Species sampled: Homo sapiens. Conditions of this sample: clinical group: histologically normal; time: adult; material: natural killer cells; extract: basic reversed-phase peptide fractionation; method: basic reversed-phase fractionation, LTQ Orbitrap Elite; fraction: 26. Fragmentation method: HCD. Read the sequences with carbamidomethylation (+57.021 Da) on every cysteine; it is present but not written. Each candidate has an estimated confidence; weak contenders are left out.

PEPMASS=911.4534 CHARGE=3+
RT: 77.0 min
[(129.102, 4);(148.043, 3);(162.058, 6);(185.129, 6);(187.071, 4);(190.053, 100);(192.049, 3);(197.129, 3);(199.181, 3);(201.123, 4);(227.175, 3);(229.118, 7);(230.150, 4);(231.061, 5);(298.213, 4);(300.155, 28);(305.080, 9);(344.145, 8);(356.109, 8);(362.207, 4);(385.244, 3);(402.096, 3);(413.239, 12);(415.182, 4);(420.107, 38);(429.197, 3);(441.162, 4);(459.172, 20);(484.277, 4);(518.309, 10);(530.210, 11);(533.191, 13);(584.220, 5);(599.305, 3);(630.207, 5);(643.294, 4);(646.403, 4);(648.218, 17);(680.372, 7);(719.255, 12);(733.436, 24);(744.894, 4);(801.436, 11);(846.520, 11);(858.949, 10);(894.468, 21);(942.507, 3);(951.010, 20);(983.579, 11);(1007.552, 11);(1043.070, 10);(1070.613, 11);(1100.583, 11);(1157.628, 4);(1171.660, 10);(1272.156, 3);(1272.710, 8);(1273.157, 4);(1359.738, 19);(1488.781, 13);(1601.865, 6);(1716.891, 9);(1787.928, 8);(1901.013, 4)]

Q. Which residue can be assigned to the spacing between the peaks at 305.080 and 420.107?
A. A gap of 115.027 fits aspartate (D), residue mass 115.027.

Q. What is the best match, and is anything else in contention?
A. {"(ac)-M(ox)DDLDALLADLESTTSHISKRPVF": "99%"}

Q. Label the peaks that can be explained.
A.
- y3, 362.207
- y4, 518.309
- y5, 646.403
- y6, 733.436
- y7, 846.520
- y8, 983.579
- y9, 1070.613
- y10, 1171.660
- y11, 1272.710
- y12, 1359.738
- y12^2, 680.372
- y13, 1488.781
- y13^2, 744.894
- y14, 1601.865
- y14^2, 801.436
- y15, 1716.891
- y15^2, 858.949
- y16, 1787.928
- y16^2, 894.468
- y17, 1901.013
- y17^2, 951.010
- y18^2, 1007.552
- y19^2, 1043.070
- y20^2, 1100.583
- y23^2, 1272.156
- b1, 190.053
- b2, 305.080
- b3, 420.107
- b4, 533.191
- b5, 648.218
- b6, 719.255
- b3-CH4SO, 356.109
- b3-H2O, 402.096
- b5-CH4SO, 584.220
- b5-H2O, 630.207
- a1, 162.058
- AL internal, 185.129
- DA internal, 187.071
- PV internal, 197.129
- LL-CO internal, 199.181
- IS internal, 201.123
- LL internal, 227.175
- DL internal, 229.118
- DD internal, 231.061
- ALL internal, 298.213
- LDA internal, 300.155
- DDL internal, 344.145
- LDAL internal, 413.239
- DLDA internal, 415.182
- ADLE internal, 429.197
- DDLD internal, 459.172